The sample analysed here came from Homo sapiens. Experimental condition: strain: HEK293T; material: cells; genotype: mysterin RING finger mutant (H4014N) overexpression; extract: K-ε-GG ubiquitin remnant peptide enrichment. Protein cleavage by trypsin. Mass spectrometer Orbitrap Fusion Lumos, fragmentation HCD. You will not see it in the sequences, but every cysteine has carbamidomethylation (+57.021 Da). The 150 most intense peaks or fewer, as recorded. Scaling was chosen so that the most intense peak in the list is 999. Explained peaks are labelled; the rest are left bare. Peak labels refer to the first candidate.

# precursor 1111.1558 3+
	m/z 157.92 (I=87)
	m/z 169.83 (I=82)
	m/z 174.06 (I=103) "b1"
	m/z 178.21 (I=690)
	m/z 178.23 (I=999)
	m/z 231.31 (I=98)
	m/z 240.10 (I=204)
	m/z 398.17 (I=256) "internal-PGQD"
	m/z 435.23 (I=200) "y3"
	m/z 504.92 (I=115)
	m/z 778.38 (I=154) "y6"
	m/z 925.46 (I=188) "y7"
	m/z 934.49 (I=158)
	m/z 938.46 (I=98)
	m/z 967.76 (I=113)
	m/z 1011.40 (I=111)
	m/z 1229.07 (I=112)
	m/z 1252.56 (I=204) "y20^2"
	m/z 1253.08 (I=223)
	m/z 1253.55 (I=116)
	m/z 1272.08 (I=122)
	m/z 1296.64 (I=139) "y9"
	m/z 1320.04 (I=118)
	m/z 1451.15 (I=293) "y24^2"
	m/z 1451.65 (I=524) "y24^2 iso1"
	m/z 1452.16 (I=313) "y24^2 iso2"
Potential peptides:
#1 (ac)-MEQPGQDPTSDDVMDSFLEK(gg)FQSQPYR: very likely, 90%
Mods: acetylation on the N-terminus and a diglycine remnant of ubiquitin on K20
Precursor mass error: +0.3 ppm
Backbone bonds with an ion: 7 of 26
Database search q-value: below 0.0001
From protein: Tetratricopeptide repeat protein 4 (TTC4, O95801)
Protein's organism: Homo sapiens
Precursor neutral mass: 3330.446 Da
Order not shown by the fragments: E2-Q3, P4-D7, P8-L18, E19-K20, Q22-Q24, P25-R27